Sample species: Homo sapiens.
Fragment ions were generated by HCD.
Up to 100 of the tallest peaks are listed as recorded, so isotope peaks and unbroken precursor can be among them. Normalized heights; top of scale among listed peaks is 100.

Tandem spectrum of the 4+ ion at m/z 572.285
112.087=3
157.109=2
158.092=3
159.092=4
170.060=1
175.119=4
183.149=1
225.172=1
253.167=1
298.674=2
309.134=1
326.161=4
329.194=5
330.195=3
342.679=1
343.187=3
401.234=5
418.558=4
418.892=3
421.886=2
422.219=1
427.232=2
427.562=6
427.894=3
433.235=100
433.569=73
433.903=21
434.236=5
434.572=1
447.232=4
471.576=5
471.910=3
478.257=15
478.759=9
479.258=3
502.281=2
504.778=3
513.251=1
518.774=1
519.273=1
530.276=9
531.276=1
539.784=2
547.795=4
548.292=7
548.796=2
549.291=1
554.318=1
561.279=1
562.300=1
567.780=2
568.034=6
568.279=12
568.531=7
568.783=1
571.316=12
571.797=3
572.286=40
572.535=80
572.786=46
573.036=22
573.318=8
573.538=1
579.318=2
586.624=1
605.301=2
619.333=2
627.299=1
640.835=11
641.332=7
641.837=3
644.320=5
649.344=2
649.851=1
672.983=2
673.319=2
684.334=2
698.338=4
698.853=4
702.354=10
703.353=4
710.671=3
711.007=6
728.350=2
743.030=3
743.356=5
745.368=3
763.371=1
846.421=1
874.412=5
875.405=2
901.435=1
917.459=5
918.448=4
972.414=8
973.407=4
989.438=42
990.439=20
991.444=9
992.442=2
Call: RLMENTEDWRPRPGTGQSR, 0.99
Explained intensity: 83%
Bonds covered: 13 of 18
Protein: PDZ and LIM domain protein 7 (PDLIM7, Q9NR12)
Position in protein: 147-165
Annotated peaks: 175.119 -> y1, 447.232 -> y4, 605.301 -> y6, 702.354 -> y7, 478.257 -> y9 2+, 649.344 -> y11 2+, 433.235 -> y11 3+, 471.576 -> y12 3+, 672.983 -> y17 3+, 710.671 -> y18 3+, 401.234 -> b3, 530.276 -> b4, 644.320 -> b5, 745.368 -> b6, 874.412 -> b7, 989.438 -> b8, 561.279 -> b13 3+, 157.109 -> y1-H2O, 158.092 -> y1-NH3, 342.679 -> y7-H2O 2+, 547.795 -> y10-NH3 2+, 640.835 -> y11-NH3 2+, 253.167 -> b2-NH3, 513.251 -> b4-NH3, 627.299 -> b5-NH3, 972.414 -> b8-NH3, 502.281 -> a4, 846.421 -> a7, 567.780 -> precursor-H2O 4+, 568.034 -> precursor-NH3 4+, 572.286 -> precursor 4+, 343.187 -> int(WR), 112.087 -> imm R-NH3, 159.092 -> imm W, 433.569 -> y11 3+ M+1, 433.903 -> y11 3+ M+2, 434.236 -> y11 3+ M+3, 471.910 -> y12 3+ M+1, 478.759 -> y9 2+ M+1, 479.258 -> y9 2+ M+2, 531.276 -> b4 M+1, 568.279 -> precursor-NH3 4+ M+1, 568.531 -> precursor-NH3 4+ M+2, 568.783 -> precursor-NH3 4+ M+3, 572.535 -> precursor 4+ M+1, 572.786 -> precursor 4+ M+2, 573.036 -> precursor 4+ M+3, 641.332 -> y11-NH3 2+ M+1, 641.837 -> y11-NH3 2+ M+2, 649.851 -> y11 2+ M+1, 673.319 -> y17 3+ M+1, 703.353 -> y7 M+1, 711.007 -> y18 3+ M+1, 990.439 -> b8 M+1, 991.444 -> b8 M+2, 992.442 -> b8 M+3